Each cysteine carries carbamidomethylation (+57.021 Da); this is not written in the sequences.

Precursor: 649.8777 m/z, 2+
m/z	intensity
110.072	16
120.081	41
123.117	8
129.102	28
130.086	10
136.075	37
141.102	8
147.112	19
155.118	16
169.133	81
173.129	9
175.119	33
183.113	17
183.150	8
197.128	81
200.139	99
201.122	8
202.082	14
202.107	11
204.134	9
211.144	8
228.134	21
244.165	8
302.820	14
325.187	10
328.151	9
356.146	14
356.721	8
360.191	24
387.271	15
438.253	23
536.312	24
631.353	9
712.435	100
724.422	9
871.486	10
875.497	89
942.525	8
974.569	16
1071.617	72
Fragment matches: 175.119 [y1 +R] | 387.271 [y3 +IV] | 712.435 [y6 +PLD] | 356.721 [y6++] | 875.497 [y7 +Y] | 438.253 [y7++] | 974.569 [y8 +V] | 1071.617 [y9 +P] | 536.312 [y9++] | 228.134 [b2 +NL] | 325.187 [b3 +P] | 200.139 [a2] | 169.133 [internal-PV-CO] | 183.150 [internal-LP-CO] | 197.128 [internal-PV] | 211.144 [internal-LP] | 360.191 [internal-PVY] | 136.075 [Imm-Y]
Candidate sequences:
* NLPVYPLDIVR (almost certain, 99%)
Mods: none | Calculated mass: 1297.7394 Da | Mass error: +1.1 ppm | Share of listed intensity explained: 72% | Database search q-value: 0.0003 | Source protein: Tyrosine-protein phosphatase non-receptor type 3 (Ptpn3, A2ALK8) | Position in protein: 865-875 | Order not shown by the fragments: N1-L2, P6-D8, I9-V10

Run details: Taxon: Mus musculus. Experimental condition: strain: C57BL/6; material: jejunum enterocytes. Digestion was done with trypsin. Ions fragmented via HCD.